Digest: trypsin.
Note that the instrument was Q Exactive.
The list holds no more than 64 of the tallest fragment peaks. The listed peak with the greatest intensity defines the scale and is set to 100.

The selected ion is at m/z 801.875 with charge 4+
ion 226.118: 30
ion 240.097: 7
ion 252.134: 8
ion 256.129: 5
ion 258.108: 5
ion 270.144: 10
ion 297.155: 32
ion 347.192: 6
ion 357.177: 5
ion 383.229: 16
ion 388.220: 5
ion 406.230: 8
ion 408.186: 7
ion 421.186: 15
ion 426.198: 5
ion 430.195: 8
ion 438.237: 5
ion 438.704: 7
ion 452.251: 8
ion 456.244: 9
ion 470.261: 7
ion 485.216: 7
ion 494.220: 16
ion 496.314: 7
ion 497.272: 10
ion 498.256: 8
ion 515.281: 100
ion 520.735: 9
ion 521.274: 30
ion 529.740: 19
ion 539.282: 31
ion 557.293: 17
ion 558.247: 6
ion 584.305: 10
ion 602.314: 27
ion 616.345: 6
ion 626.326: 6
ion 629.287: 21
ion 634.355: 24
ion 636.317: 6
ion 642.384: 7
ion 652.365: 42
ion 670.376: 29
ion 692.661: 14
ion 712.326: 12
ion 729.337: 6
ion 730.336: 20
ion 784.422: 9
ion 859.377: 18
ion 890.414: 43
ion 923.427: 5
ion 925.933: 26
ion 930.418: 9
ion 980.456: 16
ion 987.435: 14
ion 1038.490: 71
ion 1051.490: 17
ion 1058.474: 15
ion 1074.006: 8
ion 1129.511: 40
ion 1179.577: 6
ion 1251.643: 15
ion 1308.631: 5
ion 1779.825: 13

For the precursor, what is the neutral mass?
(m/z − 1.00728) × 4 = 3203.471 Da.

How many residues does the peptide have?
Residue count: 33.

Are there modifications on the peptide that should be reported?
No, none to report.

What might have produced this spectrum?
KGEGDAATEQAAPQAPASSEEKAGSAETESATK
Reliability: 0.99
Next best: none

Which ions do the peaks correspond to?
  406.230 y4
  636.317 y6
  923.427 y9
  980.456 y10
  1051.490 y11
  1179.577 y12
  1308.631 y13
  1779.825 y18
  890.414 y18++
  925.933 y19++
  1038.490 y21++
  692.661 y21+++
  1074.006 y22++
  558.247 b6
  629.287 b7
  730.336 b8
  859.377 b9
  430.195 b9++
  987.435 b10
  494.220 b10++
  1058.474 b11
  529.740 b11++
  1129.511 b12
  388.220 y4-H2O
  297.155 b3-H2O
  712.326 b8-H2O
  421.186 b9-H2O++
  485.216 b10-H2O++
  520.735 b11-H2O++
  226.118 internal-PQ
  240.097 internal-EQ-H2O
  256.129 internal-PAS
  258.108 internal-EQ

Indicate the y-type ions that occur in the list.
y4, y6, y9, y10, y11, y12, y13, y18, y19, y21 and y22.